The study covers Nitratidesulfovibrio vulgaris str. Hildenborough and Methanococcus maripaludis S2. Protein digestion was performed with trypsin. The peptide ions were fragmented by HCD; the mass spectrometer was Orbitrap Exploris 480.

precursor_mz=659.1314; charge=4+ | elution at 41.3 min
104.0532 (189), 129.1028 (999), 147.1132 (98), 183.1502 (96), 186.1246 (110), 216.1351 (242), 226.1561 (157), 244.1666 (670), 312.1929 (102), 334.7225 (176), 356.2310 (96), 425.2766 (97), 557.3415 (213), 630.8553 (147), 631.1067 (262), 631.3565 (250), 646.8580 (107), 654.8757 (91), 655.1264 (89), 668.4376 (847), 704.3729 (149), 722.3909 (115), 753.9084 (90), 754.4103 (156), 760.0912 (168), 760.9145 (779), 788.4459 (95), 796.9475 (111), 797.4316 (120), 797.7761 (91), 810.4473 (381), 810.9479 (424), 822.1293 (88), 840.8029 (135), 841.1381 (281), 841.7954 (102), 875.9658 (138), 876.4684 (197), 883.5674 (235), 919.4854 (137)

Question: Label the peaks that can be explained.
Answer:
- y1, 147.1132
- y2, 244.1666
- y6, 668.4376
- y6^2, 334.7225
- y8, 883.5674
- y10^2, 557.3415
- y18^3, 722.3909
- y19^3, 760.0912
- y22^3, 840.8029
- y22^4, 630.8553
- b4, 356.2310
- b11^2, 646.8580
- b13^2, 760.9145
- b14^2, 810.4473
- b15^2, 875.9658
- b16^2, 919.4854
- y1-H2O, 129.1028
- b5-H2O^2, 226.1561
- precursor-NH3^4, 654.8757
- internal GK, 186.1246
- internal SK, 216.1351
- internal PLT, 312.1929
- internal PLTL, 425.2766
- M immonium, 104.0532
- y22^4 iso1, 631.1067
- y22^4 iso2, 631.3565
- precursor-NH3^4 iso1, 655.1264
- b14^2 iso1, 810.9479
- y22^3 iso1, 841.1381
- b15^2 iso1, 876.4684

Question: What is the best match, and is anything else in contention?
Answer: LGGKLEVYREFIDVMSKPLTLPK 99%